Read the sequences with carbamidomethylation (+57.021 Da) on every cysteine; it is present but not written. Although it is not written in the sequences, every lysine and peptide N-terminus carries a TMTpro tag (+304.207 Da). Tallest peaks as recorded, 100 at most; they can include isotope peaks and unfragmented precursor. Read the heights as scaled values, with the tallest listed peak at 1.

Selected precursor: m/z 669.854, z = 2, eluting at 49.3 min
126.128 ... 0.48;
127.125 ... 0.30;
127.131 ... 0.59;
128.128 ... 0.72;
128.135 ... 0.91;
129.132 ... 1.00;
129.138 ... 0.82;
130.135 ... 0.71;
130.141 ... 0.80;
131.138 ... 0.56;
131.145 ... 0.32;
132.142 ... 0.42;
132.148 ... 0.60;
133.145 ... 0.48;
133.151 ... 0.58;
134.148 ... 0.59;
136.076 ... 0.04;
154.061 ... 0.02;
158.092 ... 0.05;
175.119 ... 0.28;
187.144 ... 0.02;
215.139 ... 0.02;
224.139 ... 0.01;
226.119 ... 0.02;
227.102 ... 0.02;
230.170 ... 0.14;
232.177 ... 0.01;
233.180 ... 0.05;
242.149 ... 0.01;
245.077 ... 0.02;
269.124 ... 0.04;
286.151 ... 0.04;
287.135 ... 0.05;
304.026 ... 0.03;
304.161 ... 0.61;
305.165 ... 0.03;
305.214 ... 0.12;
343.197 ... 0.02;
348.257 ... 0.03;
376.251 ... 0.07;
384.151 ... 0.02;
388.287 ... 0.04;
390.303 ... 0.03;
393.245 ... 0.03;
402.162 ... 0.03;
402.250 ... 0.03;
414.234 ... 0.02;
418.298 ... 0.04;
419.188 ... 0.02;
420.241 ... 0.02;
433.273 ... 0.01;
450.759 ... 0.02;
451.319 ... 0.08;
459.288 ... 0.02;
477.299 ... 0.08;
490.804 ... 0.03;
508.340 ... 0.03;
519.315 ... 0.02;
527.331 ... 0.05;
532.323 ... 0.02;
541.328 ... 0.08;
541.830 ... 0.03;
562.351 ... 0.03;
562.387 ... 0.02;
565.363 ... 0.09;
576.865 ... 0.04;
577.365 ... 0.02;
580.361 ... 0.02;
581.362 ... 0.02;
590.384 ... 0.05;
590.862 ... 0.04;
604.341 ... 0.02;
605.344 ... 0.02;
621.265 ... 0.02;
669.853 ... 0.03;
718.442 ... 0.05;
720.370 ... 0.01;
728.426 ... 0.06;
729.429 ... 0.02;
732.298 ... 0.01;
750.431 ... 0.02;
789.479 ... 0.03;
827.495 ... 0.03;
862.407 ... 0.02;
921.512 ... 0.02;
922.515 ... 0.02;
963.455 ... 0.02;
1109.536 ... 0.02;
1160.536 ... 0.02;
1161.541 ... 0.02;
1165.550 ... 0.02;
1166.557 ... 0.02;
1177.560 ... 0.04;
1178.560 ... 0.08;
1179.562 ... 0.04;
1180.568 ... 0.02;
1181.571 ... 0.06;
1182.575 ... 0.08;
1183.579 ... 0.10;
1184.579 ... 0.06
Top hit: ATLQAMDER (secure, 99%)
Modifications: only the fixed ones
Chemical formula: C49[13C]7H96N14[15N]2O19S
Theoretical neutral mass: 1337.6934 Da
Explained intensity: 85%
Bonds covered: 8 of 8
From protein: Kynurenine--oxoglutarate transaminase 1 (Kyat1, Q08415)
Species: Rattus norvegicus
Neutral mass: 1337.693 Da
Peak assignments: 126.128 reporter; 127.125 reporter; 127.131 reporter; 128.128 reporter; 128.135 reporter; 129.132 reporter; 129.138 reporter; 130.135 reporter; 130.141 reporter; 131.138 reporter; 131.145 reporter; 132.142 reporter; 132.148 reporter; 133.145 reporter; 133.151 reporter; 134.148 reporter; 158.092 y1-NH3; 175.119 y1; 286.151 y2-H2O; 287.135 y2-NH3; 304.161 y2; 305.165 y2 iso1; 305.214 tag ion; 343.197 internal-TLQ; 348.257 a1; 376.251 b1; 402.162 y3-NH3; 414.234 internal-TLQA; 419.188 y3; 459.288 b2-H2O; 477.299 b2; 562.387 a3; 590.384 b3; 621.265 y5; 669.853 precursor++; 718.442 b4; 732.298 y6-NH3; 789.479 b5; 862.407 y7; 963.455 y8

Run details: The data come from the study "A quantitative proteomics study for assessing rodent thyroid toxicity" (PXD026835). Taxonomy: Rattus norvegicus. Male Wistar rats were fed the direct thyroid toxicant propylthiouracil or the indirect toxicant phenytoin at two doses for 2 or 4 weeks, or 4 weeks plus 2 weeks recovery, with vehicle-diet controls, to study thyroid toxicity by multi-omics. Liver and thyroid proteomes were measured in TMTpro 16-plex mixes, each combining treatment groups, controls and a pooled reference. The runs here are the two fractions of one liver TMT mix. Conditions of this sample: strain: Wistar (RjHan:WI), male; material: liver; fraction: 2. For digestion, trypsin was used. Spectra were acquired by HCD fragmentation; the instrument was Q Exactive HF.